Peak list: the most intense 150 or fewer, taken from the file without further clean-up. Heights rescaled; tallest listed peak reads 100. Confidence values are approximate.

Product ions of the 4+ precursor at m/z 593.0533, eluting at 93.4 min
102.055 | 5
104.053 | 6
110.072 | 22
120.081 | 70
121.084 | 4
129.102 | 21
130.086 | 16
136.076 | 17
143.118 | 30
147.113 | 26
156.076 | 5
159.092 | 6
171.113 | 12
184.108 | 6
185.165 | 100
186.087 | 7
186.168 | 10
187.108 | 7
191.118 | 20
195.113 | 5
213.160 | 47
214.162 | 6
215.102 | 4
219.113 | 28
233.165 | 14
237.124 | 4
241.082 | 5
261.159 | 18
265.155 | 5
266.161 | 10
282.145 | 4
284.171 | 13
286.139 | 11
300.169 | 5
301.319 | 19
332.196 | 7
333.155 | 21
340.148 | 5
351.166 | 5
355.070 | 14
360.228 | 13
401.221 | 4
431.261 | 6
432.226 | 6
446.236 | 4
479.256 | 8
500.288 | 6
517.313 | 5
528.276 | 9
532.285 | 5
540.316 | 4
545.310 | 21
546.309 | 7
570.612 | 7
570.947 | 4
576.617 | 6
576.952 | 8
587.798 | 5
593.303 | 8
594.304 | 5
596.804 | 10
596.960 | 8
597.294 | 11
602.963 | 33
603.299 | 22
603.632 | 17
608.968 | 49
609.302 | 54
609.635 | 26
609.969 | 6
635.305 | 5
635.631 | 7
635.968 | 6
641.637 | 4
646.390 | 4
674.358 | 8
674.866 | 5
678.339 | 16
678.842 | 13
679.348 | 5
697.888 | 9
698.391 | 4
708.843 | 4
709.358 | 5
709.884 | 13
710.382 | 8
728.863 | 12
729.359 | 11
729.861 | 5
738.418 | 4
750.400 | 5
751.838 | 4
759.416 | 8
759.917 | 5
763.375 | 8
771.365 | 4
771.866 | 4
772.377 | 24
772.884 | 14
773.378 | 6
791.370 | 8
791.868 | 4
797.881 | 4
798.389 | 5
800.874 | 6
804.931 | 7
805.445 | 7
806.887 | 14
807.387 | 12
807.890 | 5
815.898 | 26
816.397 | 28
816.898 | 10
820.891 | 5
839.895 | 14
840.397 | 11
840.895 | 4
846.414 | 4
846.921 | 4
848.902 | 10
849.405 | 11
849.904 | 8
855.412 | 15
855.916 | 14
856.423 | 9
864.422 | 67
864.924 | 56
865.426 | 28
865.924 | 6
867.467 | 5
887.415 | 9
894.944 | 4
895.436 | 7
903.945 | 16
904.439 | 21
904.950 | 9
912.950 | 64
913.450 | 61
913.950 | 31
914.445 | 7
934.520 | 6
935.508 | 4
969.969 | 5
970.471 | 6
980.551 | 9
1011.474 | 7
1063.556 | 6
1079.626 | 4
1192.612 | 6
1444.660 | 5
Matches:
- VLFANPPSSTYEEALRYFHK [high]
Elemental formula: C111H161N27O31 | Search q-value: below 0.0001 | Protein: Regulator of microtubule dynamics protein 1 (Rmdn1, Q9DCV4) | Protein positions: 226-245 | Residues the ladder does not order: V1-L2, A14-L15, R16-Y17
Ion assignments: y1 (147.113), y2 (284.171), y5 (750.400), y7 (934.520), y8 (1063.556), y8^2 (532.285), y9 (1192.612), y9^2 (596.804), y10^2 (678.339), y11^2 (728.863), y12^2 (772.377), y13^2 (815.898), y14^2 (864.422), y14^3 (576.617), y15^2 (912.950), y15^3 (608.968), b2 (213.160), b3 (360.228), b4 (431.261), b5 (545.310), b17^2 (969.969), y1-H2O (129.102), y1-NH3 (130.086), y2-H2O (266.161), y9-H2O^2 (587.798), y12-H2O^2 (763.375), y13-H2O^2 (806.887), y14-H2O^2 (855.412), y15-H2O^2 (903.945), y15-NH3^2 (904.439), b5-NH3 (528.276), a2 (185.165), a5 (517.313), internal-AN (186.087), internal-FA-CO (191.118), internal-PP (195.113), internal-FA (219.113), internal-LF-CO (233.165), internal-LF (261.159), internal-PPS (282.145), internal-LFA (332.196), internal-FAN (333.155), internal-LFAN (446.236), imm. E (102.055), imm. H (110.072), imm. F (120.081), imm. Y (136.076), imm. F isotope (121.084), a2 isotope (186.168), b2 isotope (214.162), b5 isotope (546.309), y14^3 isotope (576.952), y15^3 isotope (609.302), y15^3 2nd isotope (609.635), y15^3 3rd isotope (609.969), y10^2 isotope (678.842), y10^2 2nd isotope (679.348), y11^2 isotope (729.359), y11^2 2nd isotope (729.861), y12^2 isotope (772.884), y13-H2O^2 isotope (807.387), y13-H2O^2 2nd isotope (807.890), y13^2 isotope (816.397), y13^2 2nd isotope (816.898), y14-H2O^2 isotope (855.916), y14-H2O^2 2nd isotope (856.423), y14^2 isotope (864.924), y14^2 2nd isotope (865.426), y14^2 3rd isotope (865.924), y15^2 isotope (913.450), y15^2 2nd isotope (913.950), y15^2 3rd isotope (914.445), b17^2 isotope (970.471)
Probably co-isolated: GLDVDSLVIEHIQVNK, charge 3, m/z 593.66; its peaks: b2 (171.113), b3 (286.139), y7 (867.467), y8 (980.551), y9 (1079.626)

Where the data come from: Organism(s): Mus musculus. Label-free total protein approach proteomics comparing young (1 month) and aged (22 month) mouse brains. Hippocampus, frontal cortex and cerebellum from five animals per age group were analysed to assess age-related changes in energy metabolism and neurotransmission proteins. Recorded for this sample: strain: C57BL/10J; extract: SDS lysate, MED FASP LysC and trypsin digest. Proteolysis: trypsin. Fragmentation: HCD; instrument: Q Exactive HF.